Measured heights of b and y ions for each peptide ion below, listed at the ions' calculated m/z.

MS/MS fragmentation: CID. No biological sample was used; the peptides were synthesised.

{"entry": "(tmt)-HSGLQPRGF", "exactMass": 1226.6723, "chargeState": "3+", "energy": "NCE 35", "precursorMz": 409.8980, "peaks": [[166.086,44,"y1"],[227.634,11,"b2^2+"],[238.634,44,"y4^2+"],[256.145,55,"b3^2+"],[302.664,11,"y5^2+"],[312.687,77,"b4^2+"],[359.206,33,"y6^2+"],[367.229,110,"b1"],[376.716,999,"b5^2+"],[379.209,33,"y3"],[387.716,110,"y7^2+"],[425.243,22,"b6^2+"],[431.233,33,"y8^2+"],[454.261,44,"b2"],[476.262,461,"y4"],[503.293,33,"b7^2+"],[511.283,132,"b3"],[531.804,33,"b8^2+"],[604.320,99,"y5"],[624.367,99,"b4"],[752.425,11,"b5"]]}

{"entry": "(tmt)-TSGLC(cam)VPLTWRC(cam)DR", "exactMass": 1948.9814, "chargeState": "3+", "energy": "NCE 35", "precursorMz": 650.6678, "peaks": [[303.642,20,"y4^2+"],[331.218,30,"b1"],[396.682,30,"y5^2+"],[418.250,20,"b2"],[447.206,20,"y6^2+"],[450.177,30,"y3"],[475.271,80,"b3"],[503.748,10,"y7^2+"],[552.274,90,"y8^2+"],[588.355,130,"b4"],[601.809,20,"y9^2+"],[606.278,20,"y4"],[681.824,40,"y10^2+"],[738.366,30,"y11^2+"],[748.386,220,"b5"],[750.913,50,"b11^2+"],[766.877,60,"y12^2+"],[810.393,130,"y13^2+"],[830.929,10,"b12^2+"],[847.455,170,"b6"],[888.442,999,"b13^2+"],[1057.591,10,"b8"],[1103.542,10,"y8"],[1619.778,10,"y13"]]}

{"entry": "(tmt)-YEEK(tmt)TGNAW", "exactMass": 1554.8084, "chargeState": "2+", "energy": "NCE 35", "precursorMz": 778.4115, "peaks": [[393.234,60,"b1"],[504.792,80,"b4^2+"],[522.276,120,"b2"],[555.316,70,"b5^2+"],[583.827,60,"b6^2+"],[640.848,999,"b7^2+"],[651.319,120,"b3"],[676.367,789,"b8^2+"],[905.504,130,"y6"],[1008.577,30,"b4"],[1034.547,120,"y7"],[1109.624,10,"b5"],[1163.589,110,"y8"],[1166.646,20,"b6"],[1280.689,20,"b7"],[1351.726,30,"b8"]]}

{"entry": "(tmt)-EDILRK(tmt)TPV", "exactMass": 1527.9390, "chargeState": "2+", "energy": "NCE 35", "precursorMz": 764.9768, "peaks": [[359.213,89,"b1"],[415.276,13,"y5^2+"],[428.758,13,"b5^2+"],[471.819,25,"y6^2+"],[474.240,430,"b2"],[528.361,999,"y7^2+"],[585.874,683,"y8^2+"],[587.324,76,"b3"],[607.387,986,"b6^2+"],[657.911,708,"b7^2+"],[673.445,164,"y4"],[700.408,101,"b4"],[706.437,278,"b8^2+"],[829.546,51,"y5"],[856.509,101,"b5"],[942.630,51,"y6"],[1055.714,329,"y7"],[1170.741,76,"y8"],[1314.815,38,"b7"]]}

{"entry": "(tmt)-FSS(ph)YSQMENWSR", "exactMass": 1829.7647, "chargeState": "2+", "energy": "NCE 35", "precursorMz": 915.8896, "peaks": [[262.151,20,"y2"],[377.239,330,"b1"],[411.682,20,"y6^2+"],[448.230,90,"y3"],[464.271,140,"b2"],[519.227,30,"y8^2+"],[562.273,500,"y4"],[600.759,90,"y9^2+"],[631.269,30,"b3"],[684.258,60,"y10^2+"],[691.316,180,"y5"],[727.774,629,"y11^2+"],[794.332,60,"b4"],[822.356,999,"y6"],[881.364,180,"b5"],[950.415,200,"y7"],[1009.423,110,"b6"],[1037.447,390,"y8"],[1140.463,100,"b7"],[1200.510,749,"y9"],[1269.506,270,"b8"],[1367.509,60,"y10"],[1383.549,70,"b9"],[1454.541,130,"y11"],[1569.628,20,"b10"],[1656.660,70,"b11"]]}

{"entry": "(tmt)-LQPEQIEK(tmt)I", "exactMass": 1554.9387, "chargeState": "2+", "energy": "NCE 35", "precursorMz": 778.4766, "peaks": [[343.254,300,"b1"],[471.313,619,"b2"],[489.360,240,"y2"],[543.324,10,"y7^2+"],[568.366,10,"b3"],[607.353,10,"y8^2+"],[618.402,170,"y3"],[697.408,110,"b4"],[712.929,559,"b8^2+"],[731.486,120,"y4"],[825.467,90,"b5"],[859.545,100,"y5"],[938.551,80,"b6"],[988.588,40,"y6"],[1067.593,190,"b7"],[1085.640,999,"y7"],[1213.699,150,"y8"]]}

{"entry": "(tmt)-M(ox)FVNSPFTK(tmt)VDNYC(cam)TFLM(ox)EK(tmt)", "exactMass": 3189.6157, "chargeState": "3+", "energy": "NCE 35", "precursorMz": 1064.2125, "peaks": [[376.276,200,"y1"],[813.460,200,"b10^2+"],[870.973,599,"b11^2+"],[927.995,200,"b12^2+"],[1009.526,400,"b13^2+"],[1011.526,999,"y12^2+"],[1013.554,400,"y6"],[1184.110,200,"y15^2+"],[1213.600,200,"b16^2+"],[1270.142,200,"b17^2+"],[1284.648,200,"y17^2+"],[1408.181,400,"b19^2+"],[1450.691,599,"y9"]]}

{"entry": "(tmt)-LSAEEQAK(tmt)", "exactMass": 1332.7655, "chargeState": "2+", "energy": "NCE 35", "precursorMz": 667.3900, "peaks": [[343.254,539,"b1"],[376.276,420,"y1"],[417.232,10,"y5^2+"],[430.286,300,"b2"],[447.313,360,"y2"],[496.267,20,"y7^2+"],[501.323,210,"b3"],[575.371,549,"y3"],[630.366,579,"b4"],[704.414,420,"y4"],[759.409,609,"b5"],[833.457,350,"y5"],[887.467,410,"b6"],[904.494,360,"y6"],[958.504,300,"b7"],[991.526,999,"y7"]]}

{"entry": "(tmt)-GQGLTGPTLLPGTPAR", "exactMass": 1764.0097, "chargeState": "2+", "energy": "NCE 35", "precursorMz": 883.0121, "peaks": [[287.192,80,"b1"],[343.209,80,"y3"],[415.250,210,"b2"],[444.257,50,"y4"],[463.277,10,"y9^2+"],[472.272,280,"b3"],[501.278,30,"y5"],[585.356,440,"b4"],[590.838,10,"y12^2+"],[598.331,999,"y6"],[675.891,20,"y14^2+"],[686.403,360,"b5"],[711.415,260,"y7"],[739.920,10,"y15^2+"],[743.425,270,"b6"],[824.499,110,"y8"],[840.478,40,"b7"],[925.547,40,"y9"],[941.525,160,"b8"],[1022.599,340,"y10"],[1054.609,509,"b9"],[1079.621,629,"y11"],[1167.693,999,"b10"],[1180.668,549,"y12"],[1293.753,90,"y13"],[1321.768,30,"b12"],[1350.774,270,"y14"],[1422.815,110,"b13"],[1478.833,40,"y15"],[1590.905,80,"b15"]]}

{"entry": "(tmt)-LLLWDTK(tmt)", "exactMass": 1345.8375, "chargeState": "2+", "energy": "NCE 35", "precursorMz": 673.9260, "peaks": [[343.254,599,"b1"],[376.276,130,"y1"],[389.718,10,"y4^2+"],[456.338,709,"b2"],[477.323,999,"y2"],[569.422,430,"b3"],[592.350,260,"y3"],[755.502,190,"b4"],[778.430,490,"y4"],[870.529,929,"b5"],[891.514,450,"y5"],[971.576,80,"b6"],[1004.598,440,"y6"]]}

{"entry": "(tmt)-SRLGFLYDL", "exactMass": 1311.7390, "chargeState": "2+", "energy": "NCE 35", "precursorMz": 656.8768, "peaks": [[395.742,10,"b5^2+"],[452.284,40,"b6^2+"],[533.816,120,"b7^2+"],[591.329,999,"b8^2+"],[790.477,10,"b5"],[903.561,30,"b6"],[1066.625,20,"b7"]]}

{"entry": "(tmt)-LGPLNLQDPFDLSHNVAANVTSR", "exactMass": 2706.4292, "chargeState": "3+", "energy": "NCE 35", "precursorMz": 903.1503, "peaks": [[343.254,30,"b1"],[359.696,80,"y7^2+"],[363.199,20,"y3"],[400.276,20,"b2"],[462.267,20,"y4"],[534.781,90,"y10^2+"],[576.310,60,"y5"],[578.297,30,"y11^2+"],[610.413,40,"b4"],[634.839,70,"y12^2+"],[647.347,110,"y6"],[692.352,40,"y13^2+"],[718.384,230,"y7"],[724.456,70,"b5"],[765.887,20,"y14^2+"],[814.413,999,"y15^2+"],[817.453,150,"y8"],[837.540,80,"b6"],[871.926,80,"y16^2+"],[888.978,30,"b14^2+"],[931.496,210,"y9"],[935.956,10,"y17^2+"],[945.999,180,"b15^2+"],[965.598,110,"b7"],[995.533,160,"b16^2+"],[1031.052,70,"b17^2+"],[1049.519,20,"y19^2+"],[1066.571,40,"b18^2+"],[1068.554,130,"y10"],[1080.625,679,"b8"],[1123.592,50,"b19^2+"],[1154.588,20,"y21^2+"],[1155.587,140,"y11"],[1173.126,50,"b20^2+"],[1183.098,80,"y22^2+"],[1223.650,20,"b21^2+"],[1267.166,20,"b22^2+"],[1268.671,40,"y12"],[1324.746,20,"b10"],[1383.698,20,"y13"],[1439.773,90,"b11"],[1552.857,30,"b12"],[1627.819,30,"y15"],[1639.889,20,"b13"]]}

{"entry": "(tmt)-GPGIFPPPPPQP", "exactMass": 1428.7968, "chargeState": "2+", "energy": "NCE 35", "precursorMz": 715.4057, "peaks": [[244.129,12,"y2"],[287.192,24,"b1"],[341.182,71,"y3"],[438.235,309,"y4"],[441.266,12,"b3"],[535.287,511,"y5"],[554.350,357,"b4"],[632.340,250,"y6"],[729.393,999,"y7"],[798.471,321,"b6"],[876.461,167,"y8"],[895.524,178,"b7"],[989.545,24,"y9"],[992.577,190,"b8"],[1089.629,36,"b9"],[1143.620,24,"y11"],[1186.682,48,"b10"],[1314.741,107,"b11"]]}

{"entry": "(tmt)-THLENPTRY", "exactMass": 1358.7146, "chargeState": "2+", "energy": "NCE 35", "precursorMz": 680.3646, "peaks": [[325.666,325,"y5^2+"],[331.218,225,"b1"],[338.182,599,"y2"],[355.705,75,"b4^2+"],[412.727,150,"b5^2+"],[439.230,25,"y3"],[461.253,75,"b6^2+"],[468.277,300,"b2"],[511.777,25,"b7^2+"],[515.259,100,"y8^2+"],[536.283,275,"y4"],[581.361,549,"b3"],[589.828,749,"b8^2+"],[650.326,999,"y5"],[710.403,874,"b4"],[779.368,325,"y6"],[824.446,674,"b5"],[892.452,325,"y7"],[1022.547,50,"b7"],[1029.511,500,"y8"]]}